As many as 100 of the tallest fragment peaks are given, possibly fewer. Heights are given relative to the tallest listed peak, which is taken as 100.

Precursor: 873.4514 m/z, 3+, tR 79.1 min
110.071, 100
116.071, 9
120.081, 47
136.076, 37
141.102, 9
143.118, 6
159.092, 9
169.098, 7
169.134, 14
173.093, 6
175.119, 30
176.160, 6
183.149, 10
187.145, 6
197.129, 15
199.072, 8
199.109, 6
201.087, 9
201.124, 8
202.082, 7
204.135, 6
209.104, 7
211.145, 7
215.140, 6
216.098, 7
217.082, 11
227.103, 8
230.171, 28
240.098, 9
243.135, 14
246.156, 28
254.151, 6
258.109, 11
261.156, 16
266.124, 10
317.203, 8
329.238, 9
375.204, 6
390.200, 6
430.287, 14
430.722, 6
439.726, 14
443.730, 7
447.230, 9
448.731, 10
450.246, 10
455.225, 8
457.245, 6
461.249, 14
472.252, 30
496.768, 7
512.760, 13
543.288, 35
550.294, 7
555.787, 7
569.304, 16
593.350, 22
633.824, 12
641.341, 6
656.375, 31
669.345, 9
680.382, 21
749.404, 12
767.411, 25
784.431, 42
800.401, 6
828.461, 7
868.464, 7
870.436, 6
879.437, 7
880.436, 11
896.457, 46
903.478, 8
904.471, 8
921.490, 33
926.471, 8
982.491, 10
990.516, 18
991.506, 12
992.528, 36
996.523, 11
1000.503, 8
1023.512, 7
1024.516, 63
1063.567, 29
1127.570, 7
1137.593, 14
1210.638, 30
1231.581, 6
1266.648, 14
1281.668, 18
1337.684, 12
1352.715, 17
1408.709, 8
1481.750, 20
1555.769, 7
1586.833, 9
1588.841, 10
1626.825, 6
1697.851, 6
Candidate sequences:
- [+229.1629]-SLYSSEQIEAAFAAHQIAPEAR (high, 99%)
Formula: C113[13C]4H181N30[15N]O37 | Calculated mass: 2617.3339 Da | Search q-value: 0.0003 | From protein: Ribosomal RNA small subunit methyltransferase A (rsmA, Q31RH6) | Organism: Synechococcus elongatus | Precursor neutral mass: 2617.332 Da | Order not fixed by the main ion series: P19-E20
Assignments:
175.12: y1
246.16: y2
472.25: y4
543.29: y5
656.38: y6
784.43: y7
921.49: y8
461.25: y8²⁺
992.53: y9
496.77: y9²⁺
1063.57: y10
1210.64: y11
1281.67: y12
641.34: y12²⁺
1352.72: y13
1481.75: y14
926.47: y17²⁺
317.20: b1
430.29: b2
593.35: b3
680.38: b4
767.41: b5
896.46: b6
1024.52: b7
1137.59: b8
1266.65: b9
1337.68: b10
1408.71: b11
1626.83: b13
1697.85: b14
455.23: y4-NH3
903.48: y8-H2O
904.47: y8-NH3
749.40: b5-H2O
868.46: a6
996.52: a7
141.10: int. AP-CO
169.10: int. AP
173.09: int. EA-CO
199.07: int. SE-H2O
199.11: int. PE-CO
201.09: int. EA
209.10: int. AH
215.14: int. IE-CO
217.08: int. SE
227.10: int. PE
240.10: int. EQ-H2O
243.14: int. IE
258.11: int. EQ
266.12: int. HQ
450.25: int. AHQI
110.07: imm H
120.08: imm F
136.08: imm Y
230.17: cleaved tag

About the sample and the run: Species of origin: Synechococcus elongatus PCC 7942 = FACHB-805. Conditions of this sample: strain: PCC 7942; time: dawn; extract: insoluble pellet fraction. Digested with trypsin. MS2 spectra: HCD, acquired on Orbitrap Fusion Lumos.